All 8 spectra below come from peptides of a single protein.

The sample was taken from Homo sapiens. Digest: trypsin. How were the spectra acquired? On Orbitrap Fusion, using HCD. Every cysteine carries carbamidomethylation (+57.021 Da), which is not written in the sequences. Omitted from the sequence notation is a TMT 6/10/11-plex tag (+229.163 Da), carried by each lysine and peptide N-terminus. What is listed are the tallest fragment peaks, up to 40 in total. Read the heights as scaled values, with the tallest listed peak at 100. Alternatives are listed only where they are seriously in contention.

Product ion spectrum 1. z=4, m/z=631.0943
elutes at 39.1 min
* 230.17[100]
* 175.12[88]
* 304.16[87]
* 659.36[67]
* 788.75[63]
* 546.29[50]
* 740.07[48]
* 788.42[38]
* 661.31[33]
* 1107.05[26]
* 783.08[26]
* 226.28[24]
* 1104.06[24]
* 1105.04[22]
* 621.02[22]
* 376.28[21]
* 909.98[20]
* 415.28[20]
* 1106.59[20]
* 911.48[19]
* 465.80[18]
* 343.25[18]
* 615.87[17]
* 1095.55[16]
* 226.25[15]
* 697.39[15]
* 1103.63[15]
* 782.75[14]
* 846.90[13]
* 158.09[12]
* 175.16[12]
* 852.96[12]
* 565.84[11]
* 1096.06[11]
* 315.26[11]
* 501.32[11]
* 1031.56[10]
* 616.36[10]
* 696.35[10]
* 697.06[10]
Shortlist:
- LKETAEEEKDDLEER [high]
Ion assignments:
* 230.17 = tag ion
* 175.12 = y1
* 304.16 = y2
* 659.36 = b11+++
* 546.29 = y4
* 740.07 = b13+++
* 661.31 = y5
* 783.08 = b14+++
* 621.02 = b10+++
* 415.28 = b3++
* 465.80 = b4++
* 343.25 = b1
* 697.39 = b12+++ M+1
* 846.90 = y12++
* 158.09 = y1-NH3
* 565.84 = b6++
* 315.26 = a1
* 501.32 = b5++
* 696.35 = y9++
* 697.06 = b12+++

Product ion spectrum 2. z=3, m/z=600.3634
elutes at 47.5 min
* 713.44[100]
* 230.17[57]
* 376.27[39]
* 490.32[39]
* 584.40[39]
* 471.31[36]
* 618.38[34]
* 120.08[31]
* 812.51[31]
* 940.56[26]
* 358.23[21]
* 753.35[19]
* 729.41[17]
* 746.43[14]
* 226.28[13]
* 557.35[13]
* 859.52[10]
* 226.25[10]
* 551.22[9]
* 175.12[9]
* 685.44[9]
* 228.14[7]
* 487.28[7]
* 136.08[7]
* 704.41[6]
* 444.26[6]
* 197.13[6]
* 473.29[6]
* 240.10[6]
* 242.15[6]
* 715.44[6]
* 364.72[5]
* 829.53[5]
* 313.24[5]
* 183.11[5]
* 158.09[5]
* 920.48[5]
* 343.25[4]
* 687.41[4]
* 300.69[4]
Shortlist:
- QLLEVQLQQNK [high]
Ion assignments:
* 713.44 = b4
* 230.17 = tag ion
* 376.27 = y1
* 490.32 = y2
* 584.40 = b3
* 471.31 = b2
* 618.38 = y3
* 812.51 = b5
* 940.56 = b6
* 358.23 = b1
* 729.41 = y4-NH3
* 746.43 = y4
* 859.52 = y5
* 685.44 = a4
* 228.14 = internal-VQ
* 473.29 = y2-NH3
* 242.15 = internal-QL

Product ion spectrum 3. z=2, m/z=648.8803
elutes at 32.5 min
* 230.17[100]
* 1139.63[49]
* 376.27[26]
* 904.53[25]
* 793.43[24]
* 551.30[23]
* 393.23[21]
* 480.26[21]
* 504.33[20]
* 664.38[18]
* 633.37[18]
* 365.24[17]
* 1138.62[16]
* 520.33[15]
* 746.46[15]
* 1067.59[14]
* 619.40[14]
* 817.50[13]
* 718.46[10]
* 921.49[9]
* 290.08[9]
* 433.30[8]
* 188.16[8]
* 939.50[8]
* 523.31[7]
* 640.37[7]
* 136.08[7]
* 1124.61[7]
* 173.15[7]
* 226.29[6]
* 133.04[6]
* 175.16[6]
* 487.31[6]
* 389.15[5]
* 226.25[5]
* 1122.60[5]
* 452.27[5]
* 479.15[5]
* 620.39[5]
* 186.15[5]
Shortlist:
- YSALEQK [high]
Ion assignments:
* 230.17 = tag ion
* 376.27 = y1
* 904.53 = y6
* 793.43 = b5
* 551.30 = b3
* 393.23 = b1
* 480.26 = b2
* 504.33 = y2
* 664.38 = b4
* 633.37 = y3
* 365.24 = a1
* 746.46 = y4
* 817.50 = y5
* 921.49 = b6
* 523.31 = a3
* 640.37 = prec-NH3++
* 136.08 = immonium Y
* 487.31 = y2-NH3
* 452.27 = a2

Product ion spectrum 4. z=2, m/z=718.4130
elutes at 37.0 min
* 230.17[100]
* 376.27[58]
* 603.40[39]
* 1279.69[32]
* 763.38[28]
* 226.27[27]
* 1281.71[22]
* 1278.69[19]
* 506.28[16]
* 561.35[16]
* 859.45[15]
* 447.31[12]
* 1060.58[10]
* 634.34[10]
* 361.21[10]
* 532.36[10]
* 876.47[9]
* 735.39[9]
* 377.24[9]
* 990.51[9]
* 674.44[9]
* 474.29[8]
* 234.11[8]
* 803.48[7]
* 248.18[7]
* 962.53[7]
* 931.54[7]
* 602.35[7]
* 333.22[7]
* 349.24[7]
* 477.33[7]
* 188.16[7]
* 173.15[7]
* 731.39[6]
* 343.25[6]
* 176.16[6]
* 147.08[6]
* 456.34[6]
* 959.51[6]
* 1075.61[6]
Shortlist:
- MLQEEVTK [high]
Ion assignments:
* 230.17 = tag ion
* 376.27 = y1
* 361.21 = b1
* 474.29 = b2
* 962.53 = y6
* 602.35 = b3
* 333.22 = a1
* 477.33 = y2
* 731.39 = b4
* 959.51 = b6
* 1075.61 = y7

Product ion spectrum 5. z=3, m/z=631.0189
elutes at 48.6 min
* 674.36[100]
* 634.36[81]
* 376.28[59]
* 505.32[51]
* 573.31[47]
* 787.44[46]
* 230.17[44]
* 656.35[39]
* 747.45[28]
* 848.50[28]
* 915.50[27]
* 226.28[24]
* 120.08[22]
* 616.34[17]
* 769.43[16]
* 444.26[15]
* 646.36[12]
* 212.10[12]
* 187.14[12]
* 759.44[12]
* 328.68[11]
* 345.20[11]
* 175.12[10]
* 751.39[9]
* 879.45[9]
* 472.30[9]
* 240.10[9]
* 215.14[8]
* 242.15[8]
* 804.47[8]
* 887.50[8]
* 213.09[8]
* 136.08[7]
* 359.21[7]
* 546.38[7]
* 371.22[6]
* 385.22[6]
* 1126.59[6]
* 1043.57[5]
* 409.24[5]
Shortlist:
- DVETLQQTIEEK [high]
Ion assignments:
* 674.36 = b4
* 634.36 = y3
* 376.28 = y1
* 505.32 = y2
* 573.31 = b3
* 787.44 = b5
* 230.17 = tag ion
* 656.35 = b4-H2O
* 747.45 = y4
* 848.50 = y5
* 915.50 = b6
* 769.43 = b5-H2O
* 444.26 = b2
* 646.36 = a4
* 187.14 = internal-TL-CO
* 759.44 = a5
* 345.20 = b1
* 215.14 = internal-TL
* 242.15 = internal-LQ
* 887.50 = a6
* 1126.59 = b8-H2O
* 1043.57 = b7

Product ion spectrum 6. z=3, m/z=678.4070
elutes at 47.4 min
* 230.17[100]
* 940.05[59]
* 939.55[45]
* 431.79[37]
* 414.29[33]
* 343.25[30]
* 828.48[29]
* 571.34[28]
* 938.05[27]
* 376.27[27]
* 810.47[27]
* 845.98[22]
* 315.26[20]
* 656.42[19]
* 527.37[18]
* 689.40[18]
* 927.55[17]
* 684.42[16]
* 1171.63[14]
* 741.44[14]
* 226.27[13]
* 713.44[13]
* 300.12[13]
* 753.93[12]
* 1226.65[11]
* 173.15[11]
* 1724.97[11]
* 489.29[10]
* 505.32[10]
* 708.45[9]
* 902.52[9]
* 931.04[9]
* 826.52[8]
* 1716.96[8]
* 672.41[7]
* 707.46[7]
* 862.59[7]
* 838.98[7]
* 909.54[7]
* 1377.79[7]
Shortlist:
- LALEGLTEDKEK [high]
Ion assignments:
* 230.17 = tag ion
* 431.79 = y3++
* 414.29 = b2
* 343.25 = b1
* 376.27 = y1
* 810.47 = y10++
* 845.98 = y11++
* 315.26 = a1
* 656.42 = b4
* 527.37 = b3
* 689.40 = y8++
* 1171.63 = b9
* 713.44 = b5
* 753.93 = y9++
* 505.32 = y2
* 826.52 = b6
* 672.41 = prec-H2O+++
* 862.59 = y3
* 909.54 = b7-H2O
* 1377.79 = y8

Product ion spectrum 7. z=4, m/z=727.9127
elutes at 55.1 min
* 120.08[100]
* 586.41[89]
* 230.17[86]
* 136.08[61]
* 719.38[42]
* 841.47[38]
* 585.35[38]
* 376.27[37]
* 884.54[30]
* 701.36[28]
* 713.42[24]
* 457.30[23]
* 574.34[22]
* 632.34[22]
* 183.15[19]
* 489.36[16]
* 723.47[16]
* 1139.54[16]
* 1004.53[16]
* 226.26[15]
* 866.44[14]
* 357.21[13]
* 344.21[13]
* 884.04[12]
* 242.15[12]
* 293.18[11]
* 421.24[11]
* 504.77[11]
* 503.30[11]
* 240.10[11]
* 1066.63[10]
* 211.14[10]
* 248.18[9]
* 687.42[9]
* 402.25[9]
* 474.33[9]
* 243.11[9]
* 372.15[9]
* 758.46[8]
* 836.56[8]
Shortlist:
- NLQQQYLQINQEITELHPLK [high]
Ion assignments:
* 586.41 = y3
* 230.17 = tag ion
* 136.08 = immonium Y
* 841.47 = b5
* 585.35 = b3
* 376.27 = y1
* 713.42 = b4
* 457.30 = b2
* 183.15 = internal-PL-CO
* 489.36 = y2
* 723.47 = y4
* 1004.53 = b6
* 344.21 = b1
* 242.15 = internal-LQ
* 1066.63 = y7
* 211.14 = internal-PL
* 243.11 = internal-NQ
* 372.15 = internal-NQE
* 836.56 = y5

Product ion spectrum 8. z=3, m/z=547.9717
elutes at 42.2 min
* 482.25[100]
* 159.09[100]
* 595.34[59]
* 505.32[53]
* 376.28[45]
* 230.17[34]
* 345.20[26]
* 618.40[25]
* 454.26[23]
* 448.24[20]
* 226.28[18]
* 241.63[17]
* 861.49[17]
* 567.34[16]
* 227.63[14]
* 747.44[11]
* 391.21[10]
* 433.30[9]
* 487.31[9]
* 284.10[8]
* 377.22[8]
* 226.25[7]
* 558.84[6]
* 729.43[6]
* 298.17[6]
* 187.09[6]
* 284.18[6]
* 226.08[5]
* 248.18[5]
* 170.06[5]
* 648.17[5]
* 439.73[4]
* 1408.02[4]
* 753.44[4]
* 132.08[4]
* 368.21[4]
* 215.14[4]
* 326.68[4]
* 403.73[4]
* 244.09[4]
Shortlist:
- DHLWNELEK [high]
Ion assignments:
* 482.25 = b2
* 159.09 = immonium W
* 595.34 = b3
* 505.32 = y2
* 376.28 = y1
* 230.17 = tag ion
* 345.20 = b1
* 618.40 = y3
* 454.26 = a2
* 448.24 = b5++
* 241.63 = b2++
* 567.34 = a3
* 747.44 = y4
* 391.21 = b4++
* 487.31 = y2-H2O
* 729.43 = y4-H2O
* 298.17 = b3++
* 226.08 = internal-NE-H2O
* 244.09 = internal-NE

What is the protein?
Golgin subfamily B member 1 (GOLGB1, Q14789).